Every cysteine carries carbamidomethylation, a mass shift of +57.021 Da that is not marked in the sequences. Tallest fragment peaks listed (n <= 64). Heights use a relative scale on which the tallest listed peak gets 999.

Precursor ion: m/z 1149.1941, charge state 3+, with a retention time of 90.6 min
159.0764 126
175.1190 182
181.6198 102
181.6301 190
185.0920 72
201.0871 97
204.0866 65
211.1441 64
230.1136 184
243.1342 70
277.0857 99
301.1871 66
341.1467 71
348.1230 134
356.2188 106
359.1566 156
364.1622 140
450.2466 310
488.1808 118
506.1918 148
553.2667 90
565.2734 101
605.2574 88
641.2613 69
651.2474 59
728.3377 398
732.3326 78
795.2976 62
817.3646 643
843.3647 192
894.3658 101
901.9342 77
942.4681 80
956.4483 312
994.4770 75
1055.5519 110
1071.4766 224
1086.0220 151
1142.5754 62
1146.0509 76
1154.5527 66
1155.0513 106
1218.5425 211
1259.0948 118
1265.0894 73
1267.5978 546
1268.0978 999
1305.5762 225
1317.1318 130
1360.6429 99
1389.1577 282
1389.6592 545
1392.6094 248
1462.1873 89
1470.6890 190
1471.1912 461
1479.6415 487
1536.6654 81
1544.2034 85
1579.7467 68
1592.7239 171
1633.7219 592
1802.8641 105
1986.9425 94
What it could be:
1) SAAEM(ox)YGSVPEHPSPSPLLSSSFDLDYDFQR [99%]
Molecular formula: C152H221N37O53S | Theoretical neutral mass: 3444.5456 Da | Measured neutral mass: 3444.560 Da
Identified fragments: 175.12 y1; 450.25 y3; 565.27 y4; 728.34 y5; 843.36 y6; 956.45 y7; 1071.48 y8; 1218.54 y9; 1305.58 y10; 1392.61 y11; 1479.64 y12; 1592.72 y13; 1802.86 y15; 901.93 y15++; 1986.94 y17; 1086.02 y19++; 1154.55 y20++; 1267.60 y22++; 1317.13 y23++; 1360.64 y24++; 1389.16 y25++; 1470.69 y26++; 1544.20 y27++; 159.08 b2; 230.11 b3; 359.16 b4; 506.19 b5; 1259.09 y22-NH3++; 1462.19 y26-NH3++; 341.15 b4-H2O; 488.18 b5-H2O; 605.26 b6-CH4SO; 651.25 b6-H2O; 795.30 b8-H2O; 894.37 b9-H2O; 185.09 internal PS; 201.09 internal AE; 211.14 internal PL; 277.09 internal EM(ox); 348.12 internal AEM(ox); 364.16 internal PEH; 1155.05 y20++ isotope; 1268.10 y22++ isotope; 1389.66 y25++ isotope; 1471.19 y26++ isotope
Likely interfering peptide: ELLFYPPSMEATVSGESCPGK, 2+, precursor 1150.04. Ions: 243.13 b2; 301.19 y3; 356.22 b3; 1536.67 y15; 1633.72 y16

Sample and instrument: Sample species: Cricetulus griseus. The sample: strain: CHO-K1GS (non-antibody producing); material: cell pellet; medium: CD FortiCHO with 4 mM L-glutamine; treatment: cycloheximide before harvest; dose: 100 µg/ml for 5 min; time: 96 h (exponential phase). enzyme=trypsin. Mass spectrometer: Orbitrap Eclipse. Fragmentation method: HCD.